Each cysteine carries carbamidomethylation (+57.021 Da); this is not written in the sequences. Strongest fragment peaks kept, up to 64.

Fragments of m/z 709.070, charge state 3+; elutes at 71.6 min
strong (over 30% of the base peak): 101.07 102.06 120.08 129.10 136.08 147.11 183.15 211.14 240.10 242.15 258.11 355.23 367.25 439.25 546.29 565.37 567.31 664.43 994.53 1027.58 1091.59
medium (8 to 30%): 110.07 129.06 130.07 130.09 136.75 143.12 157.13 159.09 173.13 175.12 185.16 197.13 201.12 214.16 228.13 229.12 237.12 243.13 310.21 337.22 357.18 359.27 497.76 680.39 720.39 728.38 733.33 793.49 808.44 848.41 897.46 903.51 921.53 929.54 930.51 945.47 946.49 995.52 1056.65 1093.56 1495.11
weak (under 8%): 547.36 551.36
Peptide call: QILPLVEQLPPLYM[Oxidation]DLVK
ID confidence: 0.99
Modified residues: oxidation on M14; Chemical formula: C100H165N21O27S; Theoretical neutral mass: 2124.1905 Da; Matched intensity: 58%; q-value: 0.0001; Precursor neutral mass: 2124.188 Da; Order taken from the database: Q1-I2, P4-L5, L12-D15, L16-V17
Assigned peaks: 101.07: a1 | 102.06: Imm-E | 129.10: y1-H2O | 130.09: y1-NH3 | 136.08: Imm-Y | 147.11: y1 | 214.16: a2 | 242.15: b2 | 310.21: PLV internal | 337.22: b3-H2O | 355.23: b3 | 357.18: VEQ internal | 359.27: y3 | 439.25: PLVE internal | 546.29: y9^2 | 547.36: b5-H2O | 565.37: b5 | 567.31: PLVEQ internal | 664.43: b6 | 680.39: PLVEQL internal | 720.39: y6-CH4SO | 793.49: b7 | 897.46: y7 | 921.53: b8 | 994.53: y8 | 1027.58: y9-CH4SO | 1091.59: y9

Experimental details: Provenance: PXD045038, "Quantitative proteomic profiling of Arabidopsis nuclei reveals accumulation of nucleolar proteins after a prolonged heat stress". The origin of the sample is Arabidopsis thaliana. Proteins were proteolysed with trypsin. What were the spectra measured on? Q Exactive Plus.